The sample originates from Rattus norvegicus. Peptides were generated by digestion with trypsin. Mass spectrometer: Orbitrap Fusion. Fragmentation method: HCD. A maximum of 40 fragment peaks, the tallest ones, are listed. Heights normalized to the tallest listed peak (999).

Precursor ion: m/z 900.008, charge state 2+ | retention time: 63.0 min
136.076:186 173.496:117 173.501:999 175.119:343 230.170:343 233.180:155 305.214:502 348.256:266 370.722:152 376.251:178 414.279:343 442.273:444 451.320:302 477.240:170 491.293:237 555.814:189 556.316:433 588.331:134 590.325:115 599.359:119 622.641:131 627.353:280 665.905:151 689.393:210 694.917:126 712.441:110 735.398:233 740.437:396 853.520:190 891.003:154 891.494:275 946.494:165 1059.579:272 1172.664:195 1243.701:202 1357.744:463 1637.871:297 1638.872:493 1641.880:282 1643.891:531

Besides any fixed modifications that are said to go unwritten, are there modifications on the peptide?
Reportable modification: yes; a TMTpro tag on the N-terminus.

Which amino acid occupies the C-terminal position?
Arginine, written R.

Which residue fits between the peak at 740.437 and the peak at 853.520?
A residue mass of 113.084, that of leucine or isoleucine (L/I), matches the observed gap of 113.083.

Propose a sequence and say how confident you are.
[TMTpro]-HNALIQEVISQSR
P(correct): 99%

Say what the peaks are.
175.119 is y1+, 305.214 is whole tag, 414.279 is a1+, 442.273 is b1+, 477.240 is y4+, 491.293 is b6++, 555.814 is b7++, 556.316 is b2+, 590.325 is y5+, 599.359 is a3+, 627.353 is b3+, 689.393 is y6+, 712.441 is a4+, 740.437 is b4+, 853.520 is b5+, 891.003 is precursor-H2O++, 891.494 is precursor-NH3++, 946.494 is y8+, 1059.579 is y9+, 1172.664 is y10+, 1243.701 is y11+, 1357.744 is y12+

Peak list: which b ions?
b1, b2, b3, b4, b5, b6 and b7.